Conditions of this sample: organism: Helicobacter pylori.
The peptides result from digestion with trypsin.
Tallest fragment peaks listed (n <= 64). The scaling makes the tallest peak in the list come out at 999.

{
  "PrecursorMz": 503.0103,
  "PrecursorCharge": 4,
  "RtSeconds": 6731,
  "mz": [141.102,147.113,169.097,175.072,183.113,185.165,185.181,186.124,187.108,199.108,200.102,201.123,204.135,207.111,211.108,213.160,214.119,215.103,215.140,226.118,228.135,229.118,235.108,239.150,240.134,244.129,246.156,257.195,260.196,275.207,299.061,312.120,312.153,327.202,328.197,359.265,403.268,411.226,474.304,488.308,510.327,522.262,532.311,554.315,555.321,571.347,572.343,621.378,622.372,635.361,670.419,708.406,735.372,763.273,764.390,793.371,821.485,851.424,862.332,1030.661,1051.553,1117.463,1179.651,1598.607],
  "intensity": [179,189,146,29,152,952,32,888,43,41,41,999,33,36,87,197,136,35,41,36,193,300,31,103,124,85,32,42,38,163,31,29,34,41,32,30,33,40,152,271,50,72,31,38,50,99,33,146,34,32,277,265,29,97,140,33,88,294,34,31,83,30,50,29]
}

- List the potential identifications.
  VINVDSSDKDDLSFAQKK (confidence 99%)

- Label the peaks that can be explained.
  147.113 y1 | 275.207 y2 | 403.268 y3 | 474.304 y4 | 621.378 y5 | 708.406 y6 | 821.485 y7 | 1051.553 y9 | 1179.651 y10 | 213.160 b2 | 327.202 b3 | 257.195 y2-H2O | 185.165 a2 | 328.197 int(AQK)

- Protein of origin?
  Neuraminyllactose-binding hemagglutinin (hpaA, Q48244, Helicobacter pylori), residues 56 to 73 (shared; other genes: 1).

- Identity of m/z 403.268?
  m/z 403.268 is y3: the last 3 residues (QKK), charge 1+.

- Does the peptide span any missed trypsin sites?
  2, on the C-terminal side of K9 and K17.